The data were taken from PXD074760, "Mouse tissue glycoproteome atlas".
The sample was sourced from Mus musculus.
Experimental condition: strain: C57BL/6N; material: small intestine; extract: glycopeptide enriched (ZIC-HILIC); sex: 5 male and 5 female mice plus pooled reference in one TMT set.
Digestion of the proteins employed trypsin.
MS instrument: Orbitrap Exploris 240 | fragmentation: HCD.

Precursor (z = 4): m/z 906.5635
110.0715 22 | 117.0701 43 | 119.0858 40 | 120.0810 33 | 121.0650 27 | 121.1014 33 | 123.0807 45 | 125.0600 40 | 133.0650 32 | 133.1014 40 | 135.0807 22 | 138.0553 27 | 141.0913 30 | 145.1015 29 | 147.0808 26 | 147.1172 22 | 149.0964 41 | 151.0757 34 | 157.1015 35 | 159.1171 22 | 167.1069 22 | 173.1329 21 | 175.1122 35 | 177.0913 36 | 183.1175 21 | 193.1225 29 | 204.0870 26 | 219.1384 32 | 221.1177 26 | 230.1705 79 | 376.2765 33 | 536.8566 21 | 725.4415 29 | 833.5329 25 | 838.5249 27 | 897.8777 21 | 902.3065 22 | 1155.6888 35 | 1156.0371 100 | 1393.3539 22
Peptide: (tmt)-PGIVELPTLEELK(tmt)VEEVK(tmt)VSSAVLK(tmt) - 0.60
Explained peaks:
110.0715 22 unknown | 117.0701 43 unknown | 119.0858 40 unknown | 120.0810 33 unknown | 121.0650 27 unknown | 121.1014 33 unknown | 123.0807 45 unknown | 125.0600 40 unknown | 133.0650 32 unknown | 133.1014 40 unknown | 135.0807 22 unknown | 138.0553 27 unknown | 141.0913 30 unknown | 145.1015 29 unknown | 147.0808 26 unknown | 147.1172 22 unknown | 149.0964 41 unknown | 151.0757 34 unknown | 157.1015 35 unknown | 159.1171 22 unknown | 167.1069 22 unknown | 173.1329 21 unknown | 175.1122 35 unknown | 177.0913 36 unknown | 183.1175 21 unknown | 193.1225 29 unknown | 204.0870 26 unknown | 219.1384 32 unknown | 221.1177 26 unknown | 230.1705 79 intact tag | 376.2765 33 y1 | 536.8566 21 unknown | 725.4415 29 b5 | 833.5329 25 y6 | 838.5249 27 b6 | 897.8777 21 b18(3+) | 902.3065 22 precursor-NH3(4+) | 1155.6888 35 unknown | 1156.0371 100 unknown | 1393.3539 22 y19(2+)